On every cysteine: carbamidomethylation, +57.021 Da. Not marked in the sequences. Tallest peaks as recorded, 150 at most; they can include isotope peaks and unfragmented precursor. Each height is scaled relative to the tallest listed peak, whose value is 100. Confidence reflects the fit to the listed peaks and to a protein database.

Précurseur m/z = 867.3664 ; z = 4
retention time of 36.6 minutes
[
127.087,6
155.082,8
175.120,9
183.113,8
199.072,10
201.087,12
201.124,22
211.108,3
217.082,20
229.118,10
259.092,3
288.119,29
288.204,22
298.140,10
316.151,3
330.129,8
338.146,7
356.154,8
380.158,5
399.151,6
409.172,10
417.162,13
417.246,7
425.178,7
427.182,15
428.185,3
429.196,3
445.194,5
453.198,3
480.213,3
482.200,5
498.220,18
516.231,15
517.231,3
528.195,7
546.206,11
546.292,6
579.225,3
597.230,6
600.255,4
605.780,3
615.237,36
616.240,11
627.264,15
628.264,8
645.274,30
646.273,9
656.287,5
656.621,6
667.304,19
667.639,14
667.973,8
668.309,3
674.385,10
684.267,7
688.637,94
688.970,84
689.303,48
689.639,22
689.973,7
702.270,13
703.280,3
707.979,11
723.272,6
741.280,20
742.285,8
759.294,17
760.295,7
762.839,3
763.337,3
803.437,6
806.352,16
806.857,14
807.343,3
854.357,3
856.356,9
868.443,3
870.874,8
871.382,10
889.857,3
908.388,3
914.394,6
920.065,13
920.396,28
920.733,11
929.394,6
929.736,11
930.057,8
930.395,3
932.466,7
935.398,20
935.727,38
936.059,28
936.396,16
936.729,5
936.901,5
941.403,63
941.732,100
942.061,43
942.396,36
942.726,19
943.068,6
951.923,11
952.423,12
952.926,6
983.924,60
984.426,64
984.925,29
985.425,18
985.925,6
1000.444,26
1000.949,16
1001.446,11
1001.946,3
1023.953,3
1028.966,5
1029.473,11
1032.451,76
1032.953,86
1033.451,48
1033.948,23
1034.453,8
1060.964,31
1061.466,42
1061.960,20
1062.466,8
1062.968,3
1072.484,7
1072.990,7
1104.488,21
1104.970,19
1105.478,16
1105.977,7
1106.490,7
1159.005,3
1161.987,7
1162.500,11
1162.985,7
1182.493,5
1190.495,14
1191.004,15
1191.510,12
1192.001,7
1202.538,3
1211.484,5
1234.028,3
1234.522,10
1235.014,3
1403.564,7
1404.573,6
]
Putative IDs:
1) EVSEAEPGGGSSGDSGPPEESGQEMM(+15.99)EEKEEIR - more likely than not
2) EVSEAEPGGGSSGDSGPPEESGQEM(+15.99)MEEKEEIR - less likely
Precursor neutral mass: 3465.436 Da
Explained peaks (first sequence): y1 (175.12); y2 (288.20); y3 (417.25); y4 (546.29); y5 (674.39); y6 (803.44); y7 (932.47); y9^2 (605.78); y12^2 (762.84); y13^2 (806.35); y14^2 (870.87); y15^2 (935.40); y16^2 (983.92); y16^3 (656.29); y17^2 (1032.45); y17^3 (688.64); y18^2 (1060.96); y19^2 (1104.49); y20^2 (1161.99); y21^2 (1190.50); y22^2 (1234.03); y27^3 (941.40); b2 (229.12); b3 (316.15); b4 (445.19); b5 (516.23); b6 (645.27); b16 (1403.56); y16-CH4SO^2 (951.92); y17-NH3^2 (1023.95); y18-CH4SO^2 (1028.97); y19-CH4SO^2 (1072.48); b2-H2O (211.11); b3-H2O (298.14); b4-H2O (427.18); b5-H2O (498.22); b6-H2O (627.26); a2 (201.12); internal PG-CO (127.09); internal PG (155.08); internal SE-H2O (199.07); internal EA (201.09); internal SE (217.08); internal EE (259.09); internal SEA (288.12); internal EAE (330.13); internal SEAE (417.16); internal PPEE (453.20); b4-H2O 13C (428.19); b5 13C (517.23); b6-H2O 13C (628.26); b6 13C (646.27); y16^3 13C (656.62); y17^3 13C (688.97); y17^3 13C2 (689.30); y17^3 13C3 (689.64); y12^2 13C (763.34); y13^2 13C (806.86); y14^2 13C (871.38); y27^3 13C (941.73); y27^3 13C2 (942.06); y27^3 13C3 (942.40); y16-CH4SO^2 13C (952.42); y16-CH4SO^2 13C2 (952.93); y16^2 13C (984.43); y16^2 13C2 (984.93); y16^2 13C3 (985.43); y18-CH4SO^2 13C (1029.47); y17^2 13C (1032.95); y17^2 13C2 (1033.45); y17^2 13C3 (1033.95); y18^2 13C (1061.47); y18^2 13C2 (1061.96); y18^2 13C3 (1062.47); y19-CH4SO^2 13C (1072.99); y21^2 13C (1191.00); y21^2 13C2 (1191.51); y21^2 13C3 (1192.00); b16 13C (1404.57)

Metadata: Sampled organism(s): Homo sapiens. The digestion used trypsin. Fragmentation: HCD.